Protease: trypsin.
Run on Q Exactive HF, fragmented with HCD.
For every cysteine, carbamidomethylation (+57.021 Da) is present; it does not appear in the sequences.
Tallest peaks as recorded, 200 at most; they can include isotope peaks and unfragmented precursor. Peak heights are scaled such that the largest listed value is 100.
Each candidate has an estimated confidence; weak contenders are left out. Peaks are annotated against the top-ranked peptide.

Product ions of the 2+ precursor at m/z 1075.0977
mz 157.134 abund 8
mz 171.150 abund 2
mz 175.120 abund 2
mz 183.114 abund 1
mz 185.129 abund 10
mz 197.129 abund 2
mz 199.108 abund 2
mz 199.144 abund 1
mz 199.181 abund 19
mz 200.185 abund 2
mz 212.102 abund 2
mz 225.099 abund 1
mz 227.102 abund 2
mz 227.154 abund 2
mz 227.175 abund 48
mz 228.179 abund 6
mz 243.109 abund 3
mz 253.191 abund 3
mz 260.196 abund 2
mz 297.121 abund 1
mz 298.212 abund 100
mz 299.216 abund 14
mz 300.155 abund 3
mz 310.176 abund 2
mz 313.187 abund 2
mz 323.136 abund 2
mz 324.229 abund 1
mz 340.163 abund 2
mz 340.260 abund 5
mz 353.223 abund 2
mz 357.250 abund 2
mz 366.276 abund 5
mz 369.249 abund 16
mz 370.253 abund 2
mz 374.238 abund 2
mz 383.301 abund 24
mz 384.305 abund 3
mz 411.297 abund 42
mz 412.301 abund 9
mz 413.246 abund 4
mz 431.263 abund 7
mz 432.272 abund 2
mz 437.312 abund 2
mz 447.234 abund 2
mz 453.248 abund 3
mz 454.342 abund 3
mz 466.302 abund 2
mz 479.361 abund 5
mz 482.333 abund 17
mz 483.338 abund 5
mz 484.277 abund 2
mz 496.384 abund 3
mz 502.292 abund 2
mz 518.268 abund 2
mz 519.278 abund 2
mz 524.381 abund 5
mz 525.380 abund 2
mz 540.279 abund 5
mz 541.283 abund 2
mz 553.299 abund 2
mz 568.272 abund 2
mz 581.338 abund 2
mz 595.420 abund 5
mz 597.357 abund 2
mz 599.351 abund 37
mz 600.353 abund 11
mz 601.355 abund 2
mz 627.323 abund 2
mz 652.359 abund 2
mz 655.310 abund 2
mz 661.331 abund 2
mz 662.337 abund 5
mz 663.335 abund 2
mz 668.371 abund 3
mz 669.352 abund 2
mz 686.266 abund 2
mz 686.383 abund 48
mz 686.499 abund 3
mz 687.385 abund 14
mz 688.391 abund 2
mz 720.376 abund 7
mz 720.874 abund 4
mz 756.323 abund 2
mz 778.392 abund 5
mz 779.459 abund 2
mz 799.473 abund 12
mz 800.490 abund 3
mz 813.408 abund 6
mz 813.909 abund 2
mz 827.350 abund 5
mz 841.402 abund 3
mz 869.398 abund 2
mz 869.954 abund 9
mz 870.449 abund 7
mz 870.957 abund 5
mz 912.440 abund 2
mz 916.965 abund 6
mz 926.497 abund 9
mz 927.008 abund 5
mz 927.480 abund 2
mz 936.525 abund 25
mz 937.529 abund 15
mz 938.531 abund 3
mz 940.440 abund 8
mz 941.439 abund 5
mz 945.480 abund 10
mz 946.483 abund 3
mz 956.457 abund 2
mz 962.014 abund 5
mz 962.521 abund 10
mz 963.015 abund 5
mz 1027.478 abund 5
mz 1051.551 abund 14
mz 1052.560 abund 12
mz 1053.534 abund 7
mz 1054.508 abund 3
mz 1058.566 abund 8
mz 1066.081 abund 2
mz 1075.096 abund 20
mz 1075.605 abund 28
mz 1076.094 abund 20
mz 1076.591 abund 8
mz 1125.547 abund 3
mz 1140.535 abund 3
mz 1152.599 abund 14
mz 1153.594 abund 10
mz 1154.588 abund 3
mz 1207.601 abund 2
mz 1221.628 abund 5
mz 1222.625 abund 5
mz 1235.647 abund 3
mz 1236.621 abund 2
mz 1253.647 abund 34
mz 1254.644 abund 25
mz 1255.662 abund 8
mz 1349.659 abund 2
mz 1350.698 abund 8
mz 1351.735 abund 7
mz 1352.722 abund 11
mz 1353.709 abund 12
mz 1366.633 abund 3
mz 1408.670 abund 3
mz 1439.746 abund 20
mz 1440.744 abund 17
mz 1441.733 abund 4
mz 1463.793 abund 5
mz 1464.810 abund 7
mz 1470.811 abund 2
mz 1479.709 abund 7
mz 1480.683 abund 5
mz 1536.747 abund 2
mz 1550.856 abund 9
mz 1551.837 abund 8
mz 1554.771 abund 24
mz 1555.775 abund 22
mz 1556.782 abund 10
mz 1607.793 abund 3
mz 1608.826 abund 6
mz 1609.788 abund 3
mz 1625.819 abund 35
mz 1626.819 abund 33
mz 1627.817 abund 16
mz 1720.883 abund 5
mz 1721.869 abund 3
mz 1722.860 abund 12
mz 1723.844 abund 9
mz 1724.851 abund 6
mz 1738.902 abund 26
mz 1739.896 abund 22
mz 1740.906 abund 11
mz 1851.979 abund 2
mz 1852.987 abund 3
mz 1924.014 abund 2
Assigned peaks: y(2) +IK = 260.196, y(3) +N = 374.238, y(4) +G = 431.263, y(5) +A = 502.292, y(6) +P = 599.351, y(7) +S = 686.383, y(8) +I = 799.473, y(9) +H = 936.525, y(10) +D = 1051.551, y(11) +T = 1152.599, y(12) +T = 1253.647, y(12)(2+) = 627.323, y(13) +V = 1352.722, y(14) +S = 1439.746, y(14)(2+) = 720.376, y(15) +D = 1554.771, y(16) +A = 1625.819, y(16)(2+) = 813.408, y(17) +L = 1738.902, y(17)(2+) = 869.954, y(18) +I = 1851.979, y(18)(2+) = 926.497, y(19)(2+) +A = 962.014, b(2) +IL = 227.175, b(3) +A = 298.212, b(4) +I = 411.297, b(5) +L = 524.381, b(6) +A = 595.420, b(14) = 1463.793, b(15) +S = 1550.856, y(7)-18 = 668.371, y(7)-17 = 669.352, y(12)-18 = 1235.647, y(12)-17 = 1236.621, y(15)-18 = 1536.747, y(16)-18 = 1607.793, y(17)-18 = 1720.883, b(8)-18 = 779.459, a(2) = 199.181, a(4) = 383.301, a(5) = 496.384, parent-18(2+) = 1066.081, parent(2+) = 1075.096, internal-LA-28 = 157.134, internal-LA = 185.129, internal-AGN = 243.109, internal-LAD = 300.155, internal-PAGN = 340.163, internal-AILA = 369.249, internal-PAGNI = 453.248, a(2) M+1 = 200.185, b(2) M+1 = 228.179, b(3) M+1 = 299.216, internal-AILA M+1 = 370.253, a(4) M+1 = 384.305, b(4) M+1 = 412.301, b(5) M+1 = 525.380, y(6) M+1 = 600.353, y(6) M+2 = 601.355, y(7) M+1 = 687.385, y(7) M+2 = 688.391, y(14)(2+) M+1 = 720.874, y(16)(2+) M+1 = 813.909, y(17)(2+) M+1 = 870.449, y(17)(2+) M+2 = 870.957, y(9) M+1 = 937.529, y(9) M+2 = 938.531, y(19)(2+) M+1 = 962.521, y(19)(2+) M+2 = 963.015, y(10) M+1 = 1052.560, parent(2+) M+1 = 1075.605, y(11) M+1 = 1153.594, y(11) M+2 = 1154.588, y(12) M+1 = 1254.644, y(14) M+1 = 1440.744, y(15) M+1 = 1555.775, y(15) M+2 = 1556.782, y(16) M+1 = 1626.819, y(16) M+2 = 1627.817, y(17) M+1 = 1739.896, y(17) M+2 = 1740.906, y(18) M+1 = 1852.987
Best hit: ILAILADSVTTDHISPAGNIK [0.99]
Modified residues: none | Elemental formula: C95H161N25O31 | Calculated monoisotopic mass: 2148.1790 Da | Share of listed intensity explained: 74% | Cleavages seen: 18 of 20 | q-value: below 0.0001 | Observed mass: 2148.181 Da | Stretches of unproven order: I20-K21